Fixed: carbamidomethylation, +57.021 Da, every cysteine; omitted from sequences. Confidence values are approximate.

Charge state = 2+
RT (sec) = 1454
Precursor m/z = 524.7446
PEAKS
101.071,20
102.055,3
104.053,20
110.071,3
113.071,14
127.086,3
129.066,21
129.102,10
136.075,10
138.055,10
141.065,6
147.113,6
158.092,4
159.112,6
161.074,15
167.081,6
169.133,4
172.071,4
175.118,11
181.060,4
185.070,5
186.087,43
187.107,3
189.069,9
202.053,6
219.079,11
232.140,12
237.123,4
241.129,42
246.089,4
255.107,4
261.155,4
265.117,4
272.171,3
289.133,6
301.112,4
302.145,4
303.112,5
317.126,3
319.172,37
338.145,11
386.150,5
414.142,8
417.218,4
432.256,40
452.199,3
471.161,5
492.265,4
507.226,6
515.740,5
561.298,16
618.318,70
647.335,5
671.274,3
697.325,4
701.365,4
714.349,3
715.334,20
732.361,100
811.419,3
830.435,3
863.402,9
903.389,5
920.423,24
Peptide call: GAGMNGEISGR, 99%
PTMs: none; Formula: C40H69N15O16S; Error: -2.0 ppm
Explained peaks: a2 (101.071); E immonium (102.055); M immonium (104.053); b2 (129.066); a3 (158.092); int(GM-CO) (161.074); int(NG) (172.071); y1 (175.118); b3 (186.087); int(GM) (189.069); y2 (232.140); int(MN) (246.089); a4 (289.133); int(NGE) (301.112); y3-NH3 (302.145); int(GMN) (303.112); b4 (317.126); y3 (319.172); b5-NH3 (414.142); y4 (432.256); y9-NH3++ (452.199); b6-NH3 (471.161); p-H2O++ (515.740); y5 (561.298); y6 (618.318); y7-H2O (714.349); y7-NH3 (715.334); y7 (732.361); y8 (863.402); y9-NH3 (903.389); y9 (920.423)

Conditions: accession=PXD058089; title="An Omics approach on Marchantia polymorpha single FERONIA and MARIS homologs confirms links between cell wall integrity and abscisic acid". Sampled organism(s): Marchantia polymorpha. Sample conditions: run type: fraction series; material: thallus with rhizoids; pooled conditions: Tak-1, Tak-2, Mpfer-1, Mpmri-1; extract: strong cation exchange fractionation; fraction: SCX fraction 5. The enzyme used for digestion was trypsin. Fragmentation was carried out by HCD, with Q Exactive Plus as the instrument.